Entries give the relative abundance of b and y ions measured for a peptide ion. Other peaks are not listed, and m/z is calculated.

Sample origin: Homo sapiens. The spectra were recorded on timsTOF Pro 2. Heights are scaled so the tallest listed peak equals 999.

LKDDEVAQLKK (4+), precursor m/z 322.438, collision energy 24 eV
(242.186, 703) b2
(388.292, 999) y3
(587.388, 391) y5
(601.283, 642) b5
(700.351, 619) b6
(815.499, 240) y7

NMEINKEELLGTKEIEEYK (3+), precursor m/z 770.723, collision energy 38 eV
(310.176, 565) y2
(375.133, 506) b3
(488.217, 480) b4
(494.724, 789) b8^2
(520.269, 638) y8^2
(548.780, 624) y9^2
(551.266, 782) b9^2
(568.261, 592) y4
(605.322, 723) y10^2
(681.345, 585) y5
(686.842, 66) b12^2
(730.355, 453) b6
(750.890, 72) b13^2
(911.975, 835) y15^2
(936.475, 506) b16^2
(938.483, 572) y7
(968.517, 999) y16^2
(988.440, 408) b8
(1033.039, 598) y17^2
(1082.528, 605) b18^2
(1096.552, 348) y9
(1098.559, 657) y18^2
(1101.525, 821) b9
(1209.636, 493) y10
(1214.609, 651) b10

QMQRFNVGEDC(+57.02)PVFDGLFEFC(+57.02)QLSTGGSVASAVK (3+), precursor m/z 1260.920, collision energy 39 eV
(775.431, 467) y9
(876.479, 652) y10
(963.511, 999) y11
(997.448, 912) b17^2
(1204.653, 109) y13

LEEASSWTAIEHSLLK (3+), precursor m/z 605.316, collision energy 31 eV
(299.190, 506) y5^2
(372.177, 498) b3
(373.281, 185) y3
(460.313, 530) y4
(597.372, 436) y5
(599.335, 382) y10^2
(642.851, 621) y11^2
(686.367, 547) y12^2
(721.886, 354) y13^2
(726.414, 366) y6
(786.407, 522) y14^2
(839.499, 259) y7
(850.928, 999) y15^2
(910.536, 222) y8
(1011.583, 312) y9
(1197.663, 238) y10
(1284.695, 173) y11
(1442.764, 132) y13

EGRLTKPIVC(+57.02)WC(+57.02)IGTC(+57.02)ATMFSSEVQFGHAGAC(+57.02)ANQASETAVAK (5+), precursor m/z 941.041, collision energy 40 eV
(388.255, 658) y4
(489.303, 569) y5
(545.280, 702) y11^2
(577.821, 752) b10^2
(618.346, 664) y6
(705.378, 854) y7
(750.876, 487) b12^2
(776.415, 480) y8
(793.373, 765) y16^2
(821.884, 923) y17^2
(835.929, 519) b14^2
(895.418, 651) y18^2
(904.473, 316) y9
(959.447, 746) y19^2
(966.468, 797) b16^2
(1001.987, 341) b17^2
(1008.981, 999) y20^2
(1018.516, 658) y10
(1052.510, 443) b18^2
(1073.503, 455) y21^2
(1117.019, 329) y22^2
(1118.031, 948) b19^2
(1160.535, 480) y23^2
(1191.565, 797) b20^2
(1234.069, 335) y24^2
(1235.081, 708) b21^2
(1299.589, 278) y25^2
(1340.714, 152) b11
(1343.118, 354) b23^2
(1350.113, 474) y26^2
(1465.647, 417) y28^2

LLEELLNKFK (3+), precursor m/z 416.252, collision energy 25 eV
(356.218, 464) b3
(381.747, 714) y6^2
(536.319, 999) y4
(567.332, 628) y9^2
(649.403, 542) y5
(762.487, 892) y6
(1020.572, 935) y8

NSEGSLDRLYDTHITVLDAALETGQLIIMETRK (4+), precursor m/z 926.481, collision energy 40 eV
(389.218, 586) y6^2
(404.262, 544) y3
(430.199, 718) b8^2
(445.760, 544) y7^2
(502.302, 646) y8^2
(533.304, 694) y4
(566.331, 939) y9^2
(594.842, 610) y10^2
(645.366, 520) y11^2
(664.345, 646) y5
(676.310, 389) b12^2
(703.289, 329) b7
(709.887, 610) y12^2
(744.839, 628) b13^2
(766.429, 999) y13^2
(777.429, 425) y6
(801.381, 700) b14^2
(801.948, 520) y14^2
(837.466, 646) y15^2
(851.905, 610) b15^2
(890.513, 832) y7
(894.980, 586) y16^2
(901.439, 718) b16^2
(951.522, 634) y17^2
(957.981, 772) b17^2
(1001.056, 437) y18^2
(1003.597, 287) y8
(1015.495, 724) b18^2
(1051.013, 832) b19^2
(1051.580, 502) y19^2
(1086.532, 562) b20^2
(1108.122, 311) y20^2
(1131.655, 539) y9
(1135.538, 413) b10
(1143.074, 670) b21^2
(1188.677, 341) y10
(1207.595, 550) b22^2
(1250.565, 437) b11
(1286.630, 233) b24^2
(1289.725, 168) y11
(1350.659, 425) b25^2
(1351.612, 138) b12
(1407.201, 539) b26^2

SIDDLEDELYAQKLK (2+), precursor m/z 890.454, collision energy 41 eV
(316.150, 509) b3
(388.292, 640) y3
(431.177, 344) b4
(516.350, 325) y4
(544.261, 388) b5
(587.388, 999) y5
(673.304, 354) b6
(750.451, 262) y6
(788.331, 315) b7
(863.535, 427) y7
(917.373, 398) b8
(992.578, 306) y8
(1030.458, 126) b9
(1107.604, 519) y9
(1193.521, 310) b10
(1236.647, 199) y10
(1349.731, 242) y11
(1464.758, 242) y12

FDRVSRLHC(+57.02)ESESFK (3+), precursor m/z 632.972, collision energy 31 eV
(294.181, 599) y2
(506.278, 363) b8^2
(512.214, 569) y8^2
(597.288, 139) y5
(646.806, 545) y10^2
(650.814, 690) b10^2
(726.330, 636) y6
(758.852, 509) b12^2
(761.405, 757) b6
(802.368, 793) b13^2
(875.902, 999) b14^2

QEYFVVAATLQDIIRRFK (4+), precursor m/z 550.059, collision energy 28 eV
(258.108, 208) b2
(421.172, 269) b3
(474.293, 293) y7^2
(538.322, 416) y8^2
(568.240, 331) b4
(594.864, 406) y9^2
(645.388, 699) y10^2
(667.309, 368) b5
(680.907, 426) y11^2
(716.425, 999) y12^2
(765.959, 327) y13^2
(766.377, 92) b6
(815.494, 164) y14^2

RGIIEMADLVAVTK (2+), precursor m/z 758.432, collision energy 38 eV
(347.229, 617) y3
(418.266, 999) y4
(630.419, 839) y6
(886.445, 478) b8
(999.529, 755) b9
(1098.598, 255) b10
(1268.703, 106) b12
(1369.751, 96) b13

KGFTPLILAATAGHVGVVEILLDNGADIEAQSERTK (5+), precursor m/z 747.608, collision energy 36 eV
(267.156, 776) y4^2
(379.234, 738) b7^2
(410.220, 585) y7^2
(434.240, 465) b4
(435.776, 604) b8^2
(471.295, 725) b9^2
(592.856, 153) b12^2
(620.336, 566) y5
(621.366, 782) b13^2
(644.377, 643) b6
(689.896, 694) b14^2
(739.430, 382) b15^2
(748.395, 853) y6
(757.461, 445) b7
(767.361, 681) y14^2
(817.475, 700) b17^2
(819.432, 496) y7
(823.903, 821) y15^2
(867.009, 776) b18^2
(870.545, 808) b8
(880.445, 649) y16^2
(931.530, 999) b19^2
(941.582, 395) b9
(948.474, 509) y8
(988.072, 936) b20^2
(1001.508, 573) y18^2
(1012.619, 452) b10
(1044.614, 395) b21^2
(1100.576, 344) y20^2
(1101.156, 382) b22^2
(1113.667, 407) b11
(1184.704, 280) b12
(1241.725, 363) b13
(1418.687, 439) y13

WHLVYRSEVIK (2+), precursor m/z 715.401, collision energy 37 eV
(260.197, 541) y2
(324.146, 999) b2
(437.230, 884) b3
(536.298, 717) b4
(699.361, 473) b5
(731.441, 557) y6
(855.462, 633) b6
(894.504, 625) y7
(942.494, 397) b7
(993.573, 564) y8
(1071.537, 488) b8
(1106.657, 732) y9
(1170.605, 359) b9
(1283.690, 435) b10

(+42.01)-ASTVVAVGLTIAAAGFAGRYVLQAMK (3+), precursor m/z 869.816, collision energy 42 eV
(302.135, 757) b3
(401.203, 999) b4
(477.249, 367) y4
(500.271, 796) b5
(571.309, 351) b6
(642.350, 983) y11^2
(941.530, 140) b10
(969.535, 757) y19^2
(1054.588, 734) y21^2
(1054.614, 952) b11
(1065.587, 523) y9
(1104.122, 702) y22^2
(1153.656, 656) y23^2